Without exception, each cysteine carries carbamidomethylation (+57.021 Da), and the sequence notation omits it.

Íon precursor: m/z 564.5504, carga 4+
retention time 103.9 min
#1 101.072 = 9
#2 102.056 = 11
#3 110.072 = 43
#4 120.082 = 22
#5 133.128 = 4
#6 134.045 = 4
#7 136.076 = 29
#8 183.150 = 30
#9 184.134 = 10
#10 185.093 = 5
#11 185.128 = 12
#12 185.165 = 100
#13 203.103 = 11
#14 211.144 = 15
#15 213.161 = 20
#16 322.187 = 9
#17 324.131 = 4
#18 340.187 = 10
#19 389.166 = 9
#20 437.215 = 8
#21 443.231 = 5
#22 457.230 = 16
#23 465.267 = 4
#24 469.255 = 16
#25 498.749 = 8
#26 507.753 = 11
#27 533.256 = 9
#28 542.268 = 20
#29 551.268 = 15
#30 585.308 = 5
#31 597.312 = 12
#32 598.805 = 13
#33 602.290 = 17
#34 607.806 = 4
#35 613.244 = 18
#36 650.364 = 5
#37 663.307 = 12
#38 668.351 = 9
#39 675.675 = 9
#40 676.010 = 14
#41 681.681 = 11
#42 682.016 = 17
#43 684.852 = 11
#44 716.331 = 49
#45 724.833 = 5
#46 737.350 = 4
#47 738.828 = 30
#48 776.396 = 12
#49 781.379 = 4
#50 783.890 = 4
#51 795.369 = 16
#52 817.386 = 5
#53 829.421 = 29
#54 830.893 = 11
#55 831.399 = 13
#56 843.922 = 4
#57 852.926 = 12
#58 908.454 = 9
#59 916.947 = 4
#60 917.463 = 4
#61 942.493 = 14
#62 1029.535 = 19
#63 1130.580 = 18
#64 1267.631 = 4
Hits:
1) LVPLEHGEIHTSLINGRPSAD	near certain
Calculated mass: 2254.1706 Da | Error: +0.8 ppm | Share of listed intensity explained: 46% | Bonds covered: 12 of 20 | From protein: Laminin subunit alpha-1 (LAMA1, P25391) | Position in protein: 189-209 | Taxon: Homo sapiens | Precursor neutral mass: 2254.172 Da
Peak identities:
#1 101.072 = 9 ?
#2 102.056 = 11 imm. E
#3 110.072 = 43 imm. H
#4 120.082 = 22 ?
#5 133.128 = 4 ?
#6 134.045 = 4 y1+
#7 136.076 = 29 ?
#8 183.150 = 30 ?
#9 184.134 = 10 ?
#10 185.093 = 5 ?
#11 185.128 = 12 ?
#12 185.165 = 100 a2+
#13 203.103 = 11 ?
#14 211.144 = 15 ?
#15 213.161 = 20 b2+
#16 322.187 = 9 ?
#17 324.131 = 4 EHG internal
#18 340.187 = 10 PLE internal
#19 389.166 = 9 y4+
#20 437.215 = 8 LEHG internal
#21 443.231 = 5 ?
#22 457.230 = 16 ?
#23 465.267 = 4 ?
#24 469.255 = 16 ?
#25 498.749 = 8 ?
#26 507.753 = 11 ?
#27 533.256 = 9 ?
#28 542.268 = 20 ?
#29 551.268 = 15 ?
#30 585.308 = 5 ?
#31 597.312 = 12 ?
#32 598.805 = 13 ?
#33 602.290 = 17 y6+
#34 607.806 = 4 ?
#35 613.244 = 18 ?
#36 650.364 = 5 ?
#37 663.307 = 12 PLEHGE internal
#38 668.351 = 9 ?
#39 675.675 = 9 ?
#40 676.010 = 14 ?
#41 681.681 = 11 y19+++
#42 682.016 = 17 y19+++ isotope
#43 684.852 = 11 ?
#44 716.331 = 49 y7+
#45 724.833 = 5 ?
#46 737.350 = 4 ?
#47 738.828 = 30 ?
#48 776.396 = 12 ?
#49 781.379 = 4 ?
#50 783.890 = 4 y15++
#51 795.369 = 16 ?
#52 817.386 = 5 ?
#53 829.421 = 29 y8+
#54 830.893 = 11 ?
#55 831.399 = 13 ?
#56 843.922 = 4 y16-NH3++
#57 852.926 = 12 ?
#58 908.454 = 9 ?
#59 916.947 = 4 y17++
#60 917.463 = 4 ?
#61 942.493 = 14 y9+
#62 1029.535 = 19 y10+
#63 1130.580 = 18 y11+
#64 1267.631 = 4 y12+

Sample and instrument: The sample under study is from Homo sapiens. These are HCD spectra.